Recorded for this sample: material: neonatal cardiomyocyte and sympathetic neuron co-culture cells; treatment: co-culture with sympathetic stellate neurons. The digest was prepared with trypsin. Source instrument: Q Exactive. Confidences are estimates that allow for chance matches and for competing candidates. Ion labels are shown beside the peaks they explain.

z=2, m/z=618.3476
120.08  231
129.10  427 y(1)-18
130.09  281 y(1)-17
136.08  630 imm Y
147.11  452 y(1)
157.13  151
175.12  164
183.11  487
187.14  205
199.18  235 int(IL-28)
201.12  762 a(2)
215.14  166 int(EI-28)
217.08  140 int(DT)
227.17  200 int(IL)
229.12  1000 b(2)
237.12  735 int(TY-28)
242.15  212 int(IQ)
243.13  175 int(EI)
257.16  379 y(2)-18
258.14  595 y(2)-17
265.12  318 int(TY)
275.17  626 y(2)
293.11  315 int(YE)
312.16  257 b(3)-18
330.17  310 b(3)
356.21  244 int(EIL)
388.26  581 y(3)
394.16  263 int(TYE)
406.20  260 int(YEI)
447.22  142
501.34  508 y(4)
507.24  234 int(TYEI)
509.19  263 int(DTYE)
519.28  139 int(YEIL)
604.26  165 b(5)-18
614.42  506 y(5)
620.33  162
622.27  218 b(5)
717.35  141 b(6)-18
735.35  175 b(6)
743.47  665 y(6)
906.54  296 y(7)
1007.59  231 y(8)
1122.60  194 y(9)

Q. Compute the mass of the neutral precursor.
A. 1234.681 Da, from (m/z − 1.00728) × 2.

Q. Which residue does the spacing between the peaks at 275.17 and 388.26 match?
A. Between the peaks lies a gap of 113.09, matching leucine or isoleucine (L/I), for which the residue mass is 113.08.

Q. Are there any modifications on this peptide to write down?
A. Negative.

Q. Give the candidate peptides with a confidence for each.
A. LDTYEILIQK (0.99)

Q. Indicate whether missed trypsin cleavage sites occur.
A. Zero missed sites.

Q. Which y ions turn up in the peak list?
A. y1, y2, y3, y4, y5, y6, y7, y8 and y9.